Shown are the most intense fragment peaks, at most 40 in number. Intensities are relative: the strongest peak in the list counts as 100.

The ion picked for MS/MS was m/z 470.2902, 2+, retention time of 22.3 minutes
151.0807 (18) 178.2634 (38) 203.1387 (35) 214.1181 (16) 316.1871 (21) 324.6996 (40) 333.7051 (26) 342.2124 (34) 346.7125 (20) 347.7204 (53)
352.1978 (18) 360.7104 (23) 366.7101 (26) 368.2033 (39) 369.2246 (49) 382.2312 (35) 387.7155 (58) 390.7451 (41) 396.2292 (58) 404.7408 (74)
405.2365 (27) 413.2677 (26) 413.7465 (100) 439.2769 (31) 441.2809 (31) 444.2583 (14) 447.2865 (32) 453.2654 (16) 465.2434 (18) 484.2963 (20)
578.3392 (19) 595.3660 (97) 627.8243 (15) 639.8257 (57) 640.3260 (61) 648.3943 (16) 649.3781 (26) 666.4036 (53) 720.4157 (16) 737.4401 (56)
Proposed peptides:
#1 NPRVKAAAL	99%
Molecular formula: C41H74N14O11; Monoisotopic mass: 938.5661 Da; Share of listed intensity explained: 48%; Backbone bonds with an ion: 6 of 8; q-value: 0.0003; Organism: Homo sapiens; Precursor neutral mass: 938.566 Da
Annotated peaks:
151.0807 (18)[none] 178.2634 (38)[none] 203.1387 (35)[y2] 214.1181 (16)[int. AAA] 316.1871 (21)[none] 324.6996 (40)[b6-H2O++] 333.7051 (26)[b6++] 342.2124 (34)[int. KAAA] 346.7125 (20)[none] 347.7204 (53)[none]
352.1978 (18)[none] 360.7104 (23)[b7-NH3++] 366.7101 (26)[none] 368.2033 (39)[b3] 369.2246 (49)[b7++] 382.2312 (35)[none] 387.7155 (58)[none] 390.7451 (41)[none] 396.2292 (58)[b8-NH3++] 404.7408 (74)[b8++]
405.2365 (27)[none] 413.2677 (26)[y8++] 413.7465 (100)[none] 439.2769 (31)[none] 441.2809 (31)[none] 444.2583 (14)[none] 447.2865 (32)[none] 453.2654 (16)[none] 465.2434 (18)[none] 484.2963 (20)[none]
578.3392 (19)[b5-NH3] 595.3660 (97)[b5] 627.8243 (15)[none] 639.8257 (57)[none] 640.3260 (61)[none] 648.3943 (16)[b6-H2O] 649.3781 (26)[b6-NH3] 666.4036 (53)[b6] 720.4157 (16)[b7-NH3] 737.4401 (56)[b7]

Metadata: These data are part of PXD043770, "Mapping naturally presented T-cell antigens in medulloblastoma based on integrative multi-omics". Sampled organism(s): Homo sapiens. The peptides were not produced by a protease digestion step. Instrument and fragmentation method: Orbitrap Fusion Lumos, CID.